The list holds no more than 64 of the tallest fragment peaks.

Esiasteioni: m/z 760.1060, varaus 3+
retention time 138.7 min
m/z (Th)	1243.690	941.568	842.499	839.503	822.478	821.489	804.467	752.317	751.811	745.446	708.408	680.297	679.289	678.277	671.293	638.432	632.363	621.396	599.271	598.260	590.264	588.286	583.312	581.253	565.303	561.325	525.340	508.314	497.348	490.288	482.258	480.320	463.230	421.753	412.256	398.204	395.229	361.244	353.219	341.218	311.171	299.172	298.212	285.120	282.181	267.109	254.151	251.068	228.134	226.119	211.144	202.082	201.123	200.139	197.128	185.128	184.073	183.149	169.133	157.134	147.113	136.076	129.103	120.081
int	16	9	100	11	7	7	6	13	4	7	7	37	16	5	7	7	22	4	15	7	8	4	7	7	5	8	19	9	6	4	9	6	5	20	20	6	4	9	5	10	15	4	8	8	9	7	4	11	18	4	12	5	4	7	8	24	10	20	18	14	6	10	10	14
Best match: ALLNIISNPVNSTVPIAAETLK (secure)
Modified residues: none
Chemical formula: C102H176N26O32
Explained intensity: 70%
Backbone bonds with an ion: 14 of 21
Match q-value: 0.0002
Protein: Malate dehydrogenase (D9Q98_004174, A0A9D4TRC9)
Measured neutral mass: 2277.296 Da
Order taken from the database: A1-L2, I6-N8, P9-V10, N11-T13, T20-L21
Assignments: y1 = 147.113 | y3 = 361.244 | y4 = 490.288 | y5 = 561.325 | y6 = 632.363 | y7 = 745.446 | y8 = 842.499 | y8++ = 421.753 | y9 = 941.568 | y12 = 1243.690 | b2 = 185.128 | b3 = 298.212 | b4 = 412.256 | b5 = 525.340 | b8 = 839.503 | y1-H2O = 129.103 | b4-NH3 = 395.229 | b5-NH3 = 508.314 | b6-NH3 = 621.396 | b8-H2O = 821.489 | b8-NH3 = 822.478 | a2 = 157.134 | a5 = 497.348 | PV-CO internal = 169.133 | PI-CO internal = 183.149 | SN-H2O internal = 184.073 | PV internal = 197.128 | LN-CO internal = 200.139 | IS internal = 201.123 | SN internal = 202.082 | PI internal = 211.144 | LN internal = 228.134 | PIA internal = 282.181 | NPV internal = 311.171 | LLN internal = 341.218 | PIAA internal = 353.219 | SNPV internal = 398.204 | PIAAE internal = 482.258 | PIAAET internal = 583.312

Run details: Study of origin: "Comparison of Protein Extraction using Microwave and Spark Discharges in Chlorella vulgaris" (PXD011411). organism=Chlorella vulgaris. The study compares protein extraction from the green alga Chlorella vulgaris by classical microwave treatment and by a self-developed spark discharge (plasma), and looks at protein modifications to judge which method is gentler. Proteins were recovered from the supernatant and the pellet, processed either directly after treatment or after 2 h incubation on ice. Digestion was done with trypsin. Note that the data were acquired on Q Exactive with HCD fragmentation.